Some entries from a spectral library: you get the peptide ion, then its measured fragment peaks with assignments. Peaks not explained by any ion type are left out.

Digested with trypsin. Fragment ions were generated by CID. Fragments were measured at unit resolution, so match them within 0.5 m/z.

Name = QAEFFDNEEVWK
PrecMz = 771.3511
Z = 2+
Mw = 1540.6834
# Product m/z	abundance	Ion
311.30	6	b3-H2O
312.26	10	b3-NH3
329.29	7	b3
333.35	24	y2
432.38	15	y3
458.34	12	b4-H2O
459.31	24	b4-NH3
476.31	3	b4
543.44	3	y4-H2O
561.40	16	y4
562.38	3	y4 isotope
595.41	3	a5
605.39	11	b5-H2O
606.33	14	b5-NH3
607.56	22	y9++
623.40	5	b5
690.47	11	y5
804.51	49	y6
805.51	12	y6 isotope
834.52	4	b7-H2O
835.50	4	b7-NH3
901.58	11	y7-H2O
902.55	11	y7-NH3
919.49	100	y7
920.53	32	y7 isotope
963.51	7	b8-H2O
964.50	14	b8-NH3
965.56	6	b8-NH3 isotope
1048.52	5	y8-H2O
1049.52	7	y8-NH3
1066.55	77	y8
1067.55	33	y8 isotope
1092.56	12	b9-H2O
1093.53	12	b9-NH3
1094.51	3	b9-NH3 isotope
1110.60	3	b9
1191.61	32	b10-H2O
1209.56	7	b10
1213.65	39	y9
1214.66	19	y9 isotope
1324.66	3	y10-H2O
1342.66	27	y10
1343.68	16	y10 isotope
1377.61	11	b11-H2O
Assignment confidence: near certain